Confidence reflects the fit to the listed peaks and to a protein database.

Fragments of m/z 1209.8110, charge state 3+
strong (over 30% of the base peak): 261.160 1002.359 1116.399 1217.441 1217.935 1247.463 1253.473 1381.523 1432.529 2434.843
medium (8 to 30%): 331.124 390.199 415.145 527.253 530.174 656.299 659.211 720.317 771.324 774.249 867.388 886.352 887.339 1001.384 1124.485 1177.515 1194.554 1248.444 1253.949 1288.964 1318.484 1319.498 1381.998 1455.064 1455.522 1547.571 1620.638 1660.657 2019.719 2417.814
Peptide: FLESGGEFGQAAP[Oxidation]EGDDEDLDNAMDDDDEHENK (confidence 80%); FLESGGEFGQAAPEGDDEDLDNAM[Oxidation]DDDDEHENK (confidence 15%)
Taxon: Ramazzottius varieornatus | Observed mass: 3626.411 Da
Explained peaks for the leading candidate: 261.16 -> b2 | 331.12 -> ESGG internal | 390.20 -> b3 | 415.15 -> P[Oxidation]EGD internal | 527.25 -> y4 | 530.17 -> P[Oxidation]EGDD internal | 656.30 -> y5 | 659.21 -> P[Oxidation]EGDDE internal | 720.32 -> b7 | 771.32 -> y6 | 867.39 -> b8 | 886.35 -> y7 | 1001.38 -> y8 | 1116.40 -> y9 | 1177.52 -> b12-NH3 | 1194.55 -> b12 | 1217.44 -> y21++ | 1217.94 -> y21++ 13C | 1247.46 -> y10 | 1318.48 -> y11 | 1319.50 -> y11 13C | 1432.53 -> y12 | 1547.57 -> y13 | 1660.66 -> y14 | 2019.72 -> y17

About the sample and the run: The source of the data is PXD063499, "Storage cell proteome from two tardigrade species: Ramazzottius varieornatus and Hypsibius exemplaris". The study's record names Ramazzottius varieornatus and Hypsibius exemplaris. Sample conditions: material: storage cells; treatment: starved 48 h. The digest was prepared with trypsin. Instrument: Orbitrap Exploris 480; fragmentation: HCD.